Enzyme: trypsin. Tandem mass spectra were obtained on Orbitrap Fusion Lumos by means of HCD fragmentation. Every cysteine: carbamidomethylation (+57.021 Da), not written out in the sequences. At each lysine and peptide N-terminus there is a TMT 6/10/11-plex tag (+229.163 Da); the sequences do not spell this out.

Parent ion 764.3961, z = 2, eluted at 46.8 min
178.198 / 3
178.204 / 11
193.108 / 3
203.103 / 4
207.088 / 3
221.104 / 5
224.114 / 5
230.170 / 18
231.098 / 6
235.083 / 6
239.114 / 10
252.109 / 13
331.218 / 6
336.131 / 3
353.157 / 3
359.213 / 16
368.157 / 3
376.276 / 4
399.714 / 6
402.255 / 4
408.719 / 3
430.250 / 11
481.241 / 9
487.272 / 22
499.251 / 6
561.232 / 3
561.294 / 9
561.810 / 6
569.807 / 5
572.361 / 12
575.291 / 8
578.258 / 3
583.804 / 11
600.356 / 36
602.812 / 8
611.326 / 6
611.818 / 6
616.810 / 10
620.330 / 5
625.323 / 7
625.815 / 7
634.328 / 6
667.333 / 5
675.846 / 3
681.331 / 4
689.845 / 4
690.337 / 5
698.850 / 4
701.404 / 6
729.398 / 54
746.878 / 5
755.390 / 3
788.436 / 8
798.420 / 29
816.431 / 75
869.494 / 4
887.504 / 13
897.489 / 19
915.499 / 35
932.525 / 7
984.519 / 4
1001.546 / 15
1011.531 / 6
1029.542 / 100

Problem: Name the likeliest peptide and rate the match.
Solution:
* EAGIESVNHTEL [99%]

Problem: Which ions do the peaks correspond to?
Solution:
1029.542,b8
816.431,b6
729.398,b5
600.356,b4
915.499,b7
798.420,b6-H2O
487.272,b3
897.489,b7-H2O
230.170,cleaved tag
359.213,b1
1001.546,a8
252.109,int. NH
887.504,a7
572.361,a4
430.250,b2
583.804,b9++
239.114,int. HT
481.241,y4-H2O
788.436,a6
575.291,b9-NH3++
625.815,b10-NH3++
625.323,b10-H2O++
231.098,int. TE
331.218,a1
1011.531,b8-H2O
499.251,y4
634.328,b10++
701.404,a5
690.337,b11-NH3++
221.104,int. HT-H2O
224.114,int. NH-CO
203.103,int. TE-CO
698.850,b11++
402.255,a2
689.845,b11-H2O++
368.157,int. HTE
755.390,precursor-H2O++
353.157,int. NHT

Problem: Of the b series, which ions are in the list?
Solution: b1, b2, b3, b4, b5, b6, b7, b8, b9, b10 and b11.

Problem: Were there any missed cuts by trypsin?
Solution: None were missed.